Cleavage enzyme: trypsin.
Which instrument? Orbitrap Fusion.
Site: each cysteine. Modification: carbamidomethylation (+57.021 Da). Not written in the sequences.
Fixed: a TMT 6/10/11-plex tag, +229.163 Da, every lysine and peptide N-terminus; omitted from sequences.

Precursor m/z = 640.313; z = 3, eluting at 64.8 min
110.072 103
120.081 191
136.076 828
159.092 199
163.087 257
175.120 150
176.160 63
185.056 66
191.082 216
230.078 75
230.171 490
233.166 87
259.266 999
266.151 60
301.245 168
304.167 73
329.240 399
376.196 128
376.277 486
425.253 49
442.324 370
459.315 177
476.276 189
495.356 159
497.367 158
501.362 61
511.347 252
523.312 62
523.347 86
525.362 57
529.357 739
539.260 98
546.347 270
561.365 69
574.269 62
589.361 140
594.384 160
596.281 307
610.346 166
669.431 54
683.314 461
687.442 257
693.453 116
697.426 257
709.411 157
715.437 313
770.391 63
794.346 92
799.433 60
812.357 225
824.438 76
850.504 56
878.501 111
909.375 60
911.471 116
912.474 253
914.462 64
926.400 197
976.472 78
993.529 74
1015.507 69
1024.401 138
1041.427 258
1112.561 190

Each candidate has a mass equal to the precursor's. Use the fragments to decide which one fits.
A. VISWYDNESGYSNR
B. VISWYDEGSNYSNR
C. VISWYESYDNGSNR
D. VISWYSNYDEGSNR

A

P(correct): 90%
Annotation: {"y(1)": 175.120, "y(3)": 376.196, "y(4)": 539.260, "y(5)": 596.281, "y(6)": 683.314, "y(7)": 812.357, "y(8)": 926.400, "y(9)": 1041.427, "b(1)": 329.240, "b(2)": 442.324, "b(3)": 529.357, "b(4)": 715.437, "b(5)": 878.501, "b(6)": 993.529, "y(7)-H2O": 794.346, "y(8)-NH3": 909.375, "y(9)-NH3": 1024.401, "b(3)-H2O": 511.347, "b(4)-H2O": 697.426, "a(1)": 301.245, "a(3)": 501.362, "a(4)": 687.442, "a(5)": 850.504, "int. DN": 230.078, "imm Y": 136.076, "imm W": 159.092, "cleaved tag": 230.171}